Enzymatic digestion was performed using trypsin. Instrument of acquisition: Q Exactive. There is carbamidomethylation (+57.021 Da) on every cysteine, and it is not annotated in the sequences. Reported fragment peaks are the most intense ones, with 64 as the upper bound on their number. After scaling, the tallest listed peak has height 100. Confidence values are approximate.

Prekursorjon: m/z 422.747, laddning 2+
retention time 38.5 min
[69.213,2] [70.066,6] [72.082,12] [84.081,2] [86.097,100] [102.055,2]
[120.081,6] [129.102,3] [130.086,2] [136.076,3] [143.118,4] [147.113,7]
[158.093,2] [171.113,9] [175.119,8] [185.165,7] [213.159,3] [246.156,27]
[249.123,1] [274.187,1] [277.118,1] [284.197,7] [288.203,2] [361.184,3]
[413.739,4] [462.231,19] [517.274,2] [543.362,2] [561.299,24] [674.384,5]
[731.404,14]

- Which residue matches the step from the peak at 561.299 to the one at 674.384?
  The gap comes to 113.085. The residue that fits is leucine or isoleucine (L/I), residue mass 113.084.

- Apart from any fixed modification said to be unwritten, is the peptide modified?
  No, there is none to report.

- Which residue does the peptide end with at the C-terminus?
  It is arginine (R).

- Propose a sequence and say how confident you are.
  LGIVTDAR [firm, 99%]

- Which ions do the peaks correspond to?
  y1 (175.119), y2 (246.156), y3 (361.184), y4 (462.231), y5 (561.299), y6 (674.384), y7 (731.404), b2 (171.113), b3 (284.197), y1-NH3 (158.093), a2 (143.118), parent-H2O(2+) (413.739), internal IV-CO (185.165), internal IV (213.159), Imm-V (72.082), Imm-L/I (86.097)

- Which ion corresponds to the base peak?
  m/z 86.097: Imm-L/I, the immonium ion of leucine or isoleucine.

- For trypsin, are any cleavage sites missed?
  Zero missed sites.